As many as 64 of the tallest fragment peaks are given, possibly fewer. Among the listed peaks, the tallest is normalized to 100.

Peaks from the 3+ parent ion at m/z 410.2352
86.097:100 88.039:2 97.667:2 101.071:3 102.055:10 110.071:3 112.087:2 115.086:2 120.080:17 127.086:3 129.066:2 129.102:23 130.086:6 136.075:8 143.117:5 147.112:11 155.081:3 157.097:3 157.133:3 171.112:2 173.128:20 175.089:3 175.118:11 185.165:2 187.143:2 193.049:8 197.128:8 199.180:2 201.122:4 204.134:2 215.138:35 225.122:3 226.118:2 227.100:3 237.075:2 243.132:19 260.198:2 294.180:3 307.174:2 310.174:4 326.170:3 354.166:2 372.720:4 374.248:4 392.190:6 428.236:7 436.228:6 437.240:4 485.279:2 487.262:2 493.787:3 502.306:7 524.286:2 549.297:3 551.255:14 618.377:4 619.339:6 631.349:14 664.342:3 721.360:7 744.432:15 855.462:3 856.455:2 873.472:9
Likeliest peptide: LEIEIEQAKR (99%)
Formula: C53H93N15O18; Monoisotopic mass: 1227.6823 Da; Precursor error: +1.2 ppm; Intensity explained: 55%; Backbone bonds with an ion: 7 of 9; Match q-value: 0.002; Precursor neutral mass: 1227.684 Da; Specificity: one end was not made by the enzyme
Annotated peaks: 86.097 is imm. L/I, 101.071 is imm. Q, 102.055 is imm. E, 112.087 is imm. R-NH3, 175.118 is y_1, 215.138 is a_2, 225.122 is b_2-H2O, 243.132 is b_2, 307.174 is y_5-H2O 2+, 372.720 is y_6 2+, 374.248 is y_3, 428.236 is y_7-H2O 2+, 437.240 is y_7 2+, 485.279 is y_4-NH3, 493.787 is y_8 2+, 502.306 is y_4, 549.297 is y_9-H2O 2+, 631.349 is y_5, 744.432 is y_6, 855.462 is y_7-H2O, 856.455 is y_7-NH3, 873.472 is y_7

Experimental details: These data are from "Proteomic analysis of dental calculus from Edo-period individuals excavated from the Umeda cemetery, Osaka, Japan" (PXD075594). Conditions of this sample: organism: Homo sapiens; material: dental calculus (archaeological). Digestion of the proteins employed trypsin. Fragmentation: HCD; instrument: Q Exactive Plus.